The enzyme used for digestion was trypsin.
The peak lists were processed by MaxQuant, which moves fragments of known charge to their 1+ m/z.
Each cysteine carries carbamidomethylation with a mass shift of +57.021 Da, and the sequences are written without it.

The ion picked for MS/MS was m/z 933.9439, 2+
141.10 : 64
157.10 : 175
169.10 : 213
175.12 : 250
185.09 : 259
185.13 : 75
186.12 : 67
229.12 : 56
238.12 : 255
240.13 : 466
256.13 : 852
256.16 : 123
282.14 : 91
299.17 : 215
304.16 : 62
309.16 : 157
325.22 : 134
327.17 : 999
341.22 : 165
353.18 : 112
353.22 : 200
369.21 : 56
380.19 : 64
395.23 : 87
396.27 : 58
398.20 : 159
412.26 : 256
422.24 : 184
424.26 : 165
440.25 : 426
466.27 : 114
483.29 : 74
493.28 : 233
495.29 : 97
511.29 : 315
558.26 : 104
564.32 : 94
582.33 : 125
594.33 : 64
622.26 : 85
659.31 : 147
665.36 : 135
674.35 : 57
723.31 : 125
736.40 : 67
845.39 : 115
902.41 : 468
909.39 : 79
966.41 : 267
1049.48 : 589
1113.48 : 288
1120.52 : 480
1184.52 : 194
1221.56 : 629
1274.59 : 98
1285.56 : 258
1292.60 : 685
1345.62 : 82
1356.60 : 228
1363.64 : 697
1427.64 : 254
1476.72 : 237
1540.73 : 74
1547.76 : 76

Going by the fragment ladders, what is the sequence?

The uncharged mass of the precursor at m/z 933.9439 (2+) is 1865.873 Da.

Take water plus a proton (19.018) as the start and read the y series from the C-terminus:
y1 175.12: +156.10 = R
y2 304.16: +129.04 = E
y(n) 622.26: +318.10 = an unresolved gap
y(n) 723.31: +101.05 = T
y(n) 909.39: +186.08 = W
y(n) 966.41: +57.02 = G
y(n) 1113.48: +147.07 = F
y(n) 1184.52: +71.04 = A
y(n) 1285.56: +101.04 = T
y(n) 1356.60: +71.04 = A
y(n) 1427.64: +71.04 = A
y(n) 1540.73: +113.09 = L/I
From the final y ion to the full peptide (MH+): 326.15 = an unresolved gap

b ions: N-terminus first, starting mass one proton (1.007):
b2 185.09: +184.08 = a mass that would fit P + S
b3 256.13: +71.04 = A
b4 327.17: +71.04 = A
b5 440.25: +113.08 = L/I
b6 511.29: +71.04 = A
b7 582.33: +71.04 = A

From these steps alone: (184.08 Da)AALAATAFGWT(318.10 Da)ER. L stands for leucine or isoleucine, which have the same mass.

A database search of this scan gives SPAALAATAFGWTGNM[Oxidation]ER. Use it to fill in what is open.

Gap 184.08 -> SP (184.085)
Gap 318.10 -> GNM[Oxidation] (318.100)
Whole peptide: calculated 1865.873 Da, measured 1865.873.

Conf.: 99%
Assignments: internal-PA-CO 141.10, a2 157.10, internal-PA 169.10, y1 175.12, b2 185.09, internal-AL 185.13, b3-H2O 238.12, internal-PAA 240.13, b3 256.13, internal-AAL 256.16, a4 299.17, y2 304.16, b4-H2O 309.16, b4 327.17, internal-PAAL 353.22, a5 412.26, b5-H2O 422.24, internal-PAALA 424.26, b5 440.25, a6 483.29, b6-H2O 493.28, internal-PAALAA 495.29, b6 511.29, y5-CH4SO 558.26, b7-H2O 564.32, b7 582.33, y5 622.26, y6-CH4SO 659.31, b8-H2O 665.36, y6 723.31, b9-H2O 736.40, y7-CH4SO 845.39, y8-CH4SO 902.41, y7 909.39, y8 966.41, y9-CH4SO 1049.48, y9 1113.48, y10-CH4SO 1120.52, y10 1184.52, y11-CH4SO 1221.56, y11 1285.56, y12-CH4SO 1292.60, y12 1356.60, y13-CH4SO 1363.64, y13 1427.64, y14-CH4SO 1476.72, y14 1540.73, y15-CH4SO 1547.76